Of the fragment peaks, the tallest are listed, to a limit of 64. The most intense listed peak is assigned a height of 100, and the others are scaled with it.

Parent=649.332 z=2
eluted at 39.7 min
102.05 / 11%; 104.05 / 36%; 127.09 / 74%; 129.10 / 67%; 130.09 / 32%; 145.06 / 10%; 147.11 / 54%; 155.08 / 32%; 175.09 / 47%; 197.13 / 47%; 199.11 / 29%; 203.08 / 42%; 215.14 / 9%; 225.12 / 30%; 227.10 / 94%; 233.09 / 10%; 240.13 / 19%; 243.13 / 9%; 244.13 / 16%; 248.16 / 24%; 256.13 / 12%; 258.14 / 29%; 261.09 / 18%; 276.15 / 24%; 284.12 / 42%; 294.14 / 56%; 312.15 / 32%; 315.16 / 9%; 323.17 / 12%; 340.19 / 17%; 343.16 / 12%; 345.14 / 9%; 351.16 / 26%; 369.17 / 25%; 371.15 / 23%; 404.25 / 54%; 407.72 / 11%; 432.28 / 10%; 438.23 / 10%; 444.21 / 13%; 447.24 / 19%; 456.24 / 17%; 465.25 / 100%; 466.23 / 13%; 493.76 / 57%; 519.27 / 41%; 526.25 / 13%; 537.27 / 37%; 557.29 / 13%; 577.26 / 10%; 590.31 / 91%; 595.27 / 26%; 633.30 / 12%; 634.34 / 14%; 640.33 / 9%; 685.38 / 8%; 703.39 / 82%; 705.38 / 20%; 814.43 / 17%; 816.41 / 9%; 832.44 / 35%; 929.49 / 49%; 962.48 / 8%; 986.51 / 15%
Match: (pyro)-QLSGPELADKEK
Confidence in the match: 99%
PTMs: cyclisation to pyroglutamate on the N-terminus | Monoisotopic mass: 1296.6561 Da | Bond coverage: 10 of 11 | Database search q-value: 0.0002 | Taxon: Nitrospira moscoviensis | Precursor neutral mass: 1296.649 Da | Residues whose order the peaks leave open: Q1-L2
Peak annotations:
102.05 / 11% (immonium E); 104.05 / 36% (?); 127.09 / 74% (int(GP-CO)); 129.10 / 67% (y1-H2O); 130.09 / 32% (y1-NH3); 145.06 / 10% (int(SG)); 147.11 / 54% (y1); 155.08 / 32% (int(GP)); 175.09 / 47% (?); 197.13 / 47% (a2); 199.11 / 29% (int(PE-CO)); 203.08 / 42% (?); 215.14 / 9% (int(EL-CO)); 225.12 / 30% (b2); 227.10 / 94% (int(PE)); 233.09 / 10% (?); 240.13 / 19% (?); 243.13 / 9% (int(EL)); 244.13 / 16% (int(DK)); 248.16 / 24% (?); 256.13 / 12% (?); 258.14 / 29% (y2-H2O); 261.09 / 18% (?); 276.15 / 24% (y2); 284.12 / 42% (int(GPE)); 294.14 / 56% (b3-H2O); 312.15 / 32% (b3); 315.16 / 9% (int(ADK)); 323.17 / 12% (?); 340.19 / 17% (int(PEL)); 343.16 / 12% (?); 345.14 / 9% (?); 351.16 / 26% (b4-H2O); 369.17 / 25% (b4); 371.15 / 23% (int(SGPE)); 404.25 / 54% (y3); 407.72 / 11% (y7-H2O^2); 432.28 / 10% (?); 438.23 / 10% (?); 444.21 / 13% (int(ADKE)); 447.24 / 19% (?); 456.24 / 17% (y8-H2O^2); 465.25 / 100% (y8^2); 466.23 / 13% (?); 493.76 / 57% (y9^2); 519.27 / 41% (y4); 526.25 / 13% (int(PELAD)); 537.27 / 37% (y10^2); 557.29 / 13% (?); 577.26 / 10% (b6-H2O); 590.31 / 91% (y5); 595.27 / 26% (b6); 633.30 / 12% (?); 634.34 / 14% (?); 640.33 / 9% (parent-H2O^2); 685.38 / 8% (y6-H2O); 703.39 / 82% (y6); 705.38 / 20% (?); 814.43 / 17% (y7-H2O); 816.41 / 9% (?); 832.44 / 35% (y7); 929.49 / 49% (y8); 962.48 / 8% (?); 986.51 / 15% (y9)
Looks chimeric with: AMMEQASDAITK, charge 2, m/z 648.30; its peaks: b2 203.08, y2 248.16, y4 432.28, y6 634.34, y7 705.38, y9 962.48

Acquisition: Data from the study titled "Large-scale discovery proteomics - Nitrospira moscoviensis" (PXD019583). The sample derives from Nitrospira moscoviensis. The peptides come from proteins digested with trypsin. Note that the instrument was Q Exactive.